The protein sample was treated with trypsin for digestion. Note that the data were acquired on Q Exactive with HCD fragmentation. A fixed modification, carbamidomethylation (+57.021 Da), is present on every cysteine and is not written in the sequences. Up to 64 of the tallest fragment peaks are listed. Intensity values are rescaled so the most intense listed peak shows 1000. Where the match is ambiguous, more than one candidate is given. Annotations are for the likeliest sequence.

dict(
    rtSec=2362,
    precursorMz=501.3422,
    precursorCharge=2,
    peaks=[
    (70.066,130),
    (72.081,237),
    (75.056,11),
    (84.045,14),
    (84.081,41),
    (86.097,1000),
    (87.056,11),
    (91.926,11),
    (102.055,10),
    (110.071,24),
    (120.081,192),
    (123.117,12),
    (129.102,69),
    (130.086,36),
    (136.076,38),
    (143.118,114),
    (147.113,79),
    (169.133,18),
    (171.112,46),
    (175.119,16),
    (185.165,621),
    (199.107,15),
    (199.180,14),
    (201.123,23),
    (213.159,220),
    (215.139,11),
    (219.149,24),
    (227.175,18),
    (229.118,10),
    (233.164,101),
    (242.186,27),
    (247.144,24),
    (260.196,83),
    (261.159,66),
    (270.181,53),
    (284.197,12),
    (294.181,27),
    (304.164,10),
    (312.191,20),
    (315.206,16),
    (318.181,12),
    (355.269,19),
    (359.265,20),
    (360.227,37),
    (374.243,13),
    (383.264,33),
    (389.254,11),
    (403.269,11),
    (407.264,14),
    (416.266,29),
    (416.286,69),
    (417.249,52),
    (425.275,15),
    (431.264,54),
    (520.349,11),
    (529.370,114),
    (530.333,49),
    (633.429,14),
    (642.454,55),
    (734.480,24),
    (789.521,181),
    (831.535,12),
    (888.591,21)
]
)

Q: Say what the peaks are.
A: 147.113 is y1, 260.196 is y2, 359.265 is y3, 416.286 is y4, 529.370 is y5, 642.454 is y6, 789.521 is y7, 888.591 is y8, 213.159 is b2, 360.227 is b3, 129.102 is y1-H2O, 130.086 is y1-NH3, 242.186 is y2-H2O, 185.165 is a2, 143.118 is internal IG-CO, 171.112 is internal IG, 199.180 is internal II-CO, 219.149 is internal VF-CO, 227.175 is internal II, 233.164 is internal FI-CO, 247.144 is internal VF, 261.159 is internal FI, 270.181 is internal IGV, 284.197 is internal IIG, 374.243 is internal FII, 383.264 is internal IIGV, 431.264 is internal FIIG, 72.081 is immonium V, 84.081 is immonium K-NH3, 86.097 is immonium L/I, 120.081 is immonium F

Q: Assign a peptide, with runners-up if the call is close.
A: IVFIIGVLK (near certain, 99%)

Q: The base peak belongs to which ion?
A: mz=86.097; ion=immonium L/I; description=the immonium ion of leucine or isoleucine